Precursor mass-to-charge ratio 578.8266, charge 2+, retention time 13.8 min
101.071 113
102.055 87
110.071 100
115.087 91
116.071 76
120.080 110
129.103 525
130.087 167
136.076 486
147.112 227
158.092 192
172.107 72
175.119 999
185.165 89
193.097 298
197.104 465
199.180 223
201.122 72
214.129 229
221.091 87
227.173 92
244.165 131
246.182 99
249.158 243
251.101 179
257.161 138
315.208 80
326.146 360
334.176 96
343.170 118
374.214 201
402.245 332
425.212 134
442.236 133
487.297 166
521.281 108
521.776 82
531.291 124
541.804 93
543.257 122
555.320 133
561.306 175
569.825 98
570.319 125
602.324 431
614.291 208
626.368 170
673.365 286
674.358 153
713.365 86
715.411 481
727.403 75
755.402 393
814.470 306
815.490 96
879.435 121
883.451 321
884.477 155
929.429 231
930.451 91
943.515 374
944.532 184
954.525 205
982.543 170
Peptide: GREVLAEQVR - secure, 99%
Calculated monoisotopic mass: 1155.6360 Da | Precursor mass error: +2.3 ppm | Cleavages seen: 8 of 9 | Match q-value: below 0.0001 | From protein: Glutathione S-transferase U5 (GSTU5, P46421) | Position in protein: 122-131
Peaks accounted for: 175.12 [y1]; 715.41 [y6]; 197.10 [b2-17]; 602.32 [y5]; 755.40 [b7]; 943.52 [y8]; 326.15 [b3-17]; 402.25 [y3]; 883.45 [b8]; 814.47 [y7]; 214.13 [b2]; 158.09 [y1-17]; 982.54 [b9]; 626.37 [b6]; 257.16 [y2-17]; 425.21 [b4-17]; 442.24 [b4]; 555.32 [b5]; 570.32 [parent-17^2]; 531.29 [y4]; 343.17 [b3]; 101.07 [immonium Q]; 569.83 [parent-18^2]; 541.80 [y9-17^2]; 102.06 [immonium E]; 727.40 [a7]

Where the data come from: Sampled organism(s): Arabidopsis thaliana. Sample conditions: strain: Col-0; material: seedling nuclei; time: 15-day-old seedlings; medium: MS medium with 1% sucrose; extract: nuclear protein extract. Digestion enzyme: trypsin. Data acquired on Q Exactive Plus.